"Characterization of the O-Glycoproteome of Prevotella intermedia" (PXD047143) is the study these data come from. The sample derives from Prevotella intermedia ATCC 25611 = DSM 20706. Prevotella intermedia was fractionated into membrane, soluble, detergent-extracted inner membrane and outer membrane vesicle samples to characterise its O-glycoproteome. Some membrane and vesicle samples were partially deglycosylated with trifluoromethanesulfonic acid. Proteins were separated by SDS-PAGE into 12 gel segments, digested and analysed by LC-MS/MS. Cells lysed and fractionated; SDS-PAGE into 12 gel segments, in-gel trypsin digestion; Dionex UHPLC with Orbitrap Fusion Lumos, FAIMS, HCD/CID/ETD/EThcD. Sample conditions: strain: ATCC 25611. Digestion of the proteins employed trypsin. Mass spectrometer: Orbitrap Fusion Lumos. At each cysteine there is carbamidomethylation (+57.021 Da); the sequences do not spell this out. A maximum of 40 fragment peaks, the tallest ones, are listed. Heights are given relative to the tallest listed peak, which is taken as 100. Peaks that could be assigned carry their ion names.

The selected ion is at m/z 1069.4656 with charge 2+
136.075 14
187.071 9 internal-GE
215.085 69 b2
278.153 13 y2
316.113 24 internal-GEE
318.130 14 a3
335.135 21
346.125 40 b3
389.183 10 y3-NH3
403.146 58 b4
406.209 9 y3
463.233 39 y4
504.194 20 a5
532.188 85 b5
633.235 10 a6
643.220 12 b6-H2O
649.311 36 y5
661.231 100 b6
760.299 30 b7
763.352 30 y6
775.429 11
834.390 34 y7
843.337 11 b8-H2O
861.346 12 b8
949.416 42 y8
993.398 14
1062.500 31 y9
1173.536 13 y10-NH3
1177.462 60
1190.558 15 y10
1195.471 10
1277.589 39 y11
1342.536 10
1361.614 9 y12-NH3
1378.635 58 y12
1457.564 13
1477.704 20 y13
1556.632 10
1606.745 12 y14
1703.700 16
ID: [Delta:H(2)C(2)]-MGMGEEVTSQIDANWGQMK
Confidence: probable
Other possibilities: none in contention
Mods: an acetaldehyde adduct on the N-terminus
Error: -5.2 ppm
Matched intensity: 84%
Bond coverage: 16 of 18